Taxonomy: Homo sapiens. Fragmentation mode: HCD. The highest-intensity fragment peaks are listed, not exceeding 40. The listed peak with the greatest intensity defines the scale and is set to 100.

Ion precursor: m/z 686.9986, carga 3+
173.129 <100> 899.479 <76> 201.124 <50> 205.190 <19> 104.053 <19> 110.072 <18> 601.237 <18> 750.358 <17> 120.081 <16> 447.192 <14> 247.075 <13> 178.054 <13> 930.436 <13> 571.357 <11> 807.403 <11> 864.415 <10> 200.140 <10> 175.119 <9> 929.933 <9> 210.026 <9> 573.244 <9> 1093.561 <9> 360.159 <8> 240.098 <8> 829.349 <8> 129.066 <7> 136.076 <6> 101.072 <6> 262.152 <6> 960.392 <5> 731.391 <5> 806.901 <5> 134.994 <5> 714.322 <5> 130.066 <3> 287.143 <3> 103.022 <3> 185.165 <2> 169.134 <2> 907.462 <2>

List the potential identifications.
- SLMDIGDSFGHPAC(cam)PLVSR | 99%

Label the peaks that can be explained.
175.119 [y1] | 262.152 [y2] | 571.357 [y5] | 731.391 [y6] | 899.479 [y8] | 1093.561 [y10] | 750.358 [y14++] | 806.901 [y15++] | 864.415 [y16++] | 929.933 [y17++] | 201.124 [b2] | 447.192 [b4] | 173.129 [a2] | 247.075 [MD internal] | 360.159 [LMD internal] | 104.053 [Imm-M] | 110.072 [Imm-H] | 120.081 [Imm-F] | 930.436 [y17++ isotope]

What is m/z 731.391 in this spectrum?
Identity of m/z 731.391: y6 - the last 6 residues (CPLVSR), charge 1+.

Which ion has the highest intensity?
For m/z 173.129, the assignment is a2: the first 2 residues (SL), charge 1+, minus CO.

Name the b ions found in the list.
b2 and b4.

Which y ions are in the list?
y1, y2, y5, y6, y8, y10, y14, y15, y16 and y17.